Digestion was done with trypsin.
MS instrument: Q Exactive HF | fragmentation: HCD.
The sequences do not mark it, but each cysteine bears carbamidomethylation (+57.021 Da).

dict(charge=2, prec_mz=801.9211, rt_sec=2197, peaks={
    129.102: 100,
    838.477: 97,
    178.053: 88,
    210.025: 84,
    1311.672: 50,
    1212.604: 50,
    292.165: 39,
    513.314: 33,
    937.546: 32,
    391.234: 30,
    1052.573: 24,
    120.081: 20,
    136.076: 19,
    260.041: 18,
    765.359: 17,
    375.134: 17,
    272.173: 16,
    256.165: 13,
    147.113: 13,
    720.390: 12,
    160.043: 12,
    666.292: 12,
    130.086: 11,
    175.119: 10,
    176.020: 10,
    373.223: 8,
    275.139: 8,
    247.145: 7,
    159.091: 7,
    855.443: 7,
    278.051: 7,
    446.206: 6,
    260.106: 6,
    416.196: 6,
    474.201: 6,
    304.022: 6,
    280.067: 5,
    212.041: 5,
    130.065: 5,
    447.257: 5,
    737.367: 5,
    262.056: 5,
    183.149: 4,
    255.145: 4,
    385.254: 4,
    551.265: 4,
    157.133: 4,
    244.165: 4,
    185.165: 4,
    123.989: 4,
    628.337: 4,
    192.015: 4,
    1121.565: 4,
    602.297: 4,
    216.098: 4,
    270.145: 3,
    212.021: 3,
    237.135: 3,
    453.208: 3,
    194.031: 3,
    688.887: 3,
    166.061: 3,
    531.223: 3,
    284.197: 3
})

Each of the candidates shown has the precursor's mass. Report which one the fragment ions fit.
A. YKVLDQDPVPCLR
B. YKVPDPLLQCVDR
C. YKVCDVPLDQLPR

The answer is C. Match counts for b and y ions: 6 for A, 6 for B and 16 for C.

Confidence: 99%
Peaks accounted for:
838.477,y7+
1311.672,y11+
1212.604,y10+
292.165,b2+
513.314,y4+
937.546,y8+
391.234,b3+
1052.573,y9+
136.076,imm. Y
765.359,b6+
375.134,int. VCD
272.173,y2+
720.390,y12++
666.292,b5+
175.119,y1+
373.223,b3-H2O+
275.139,b2-NH3+
260.106,int. VC
474.201,int. VCDV
737.367,a6+
255.145,y2-NH3+
385.254,y3+
551.265,b4+
628.337,y5+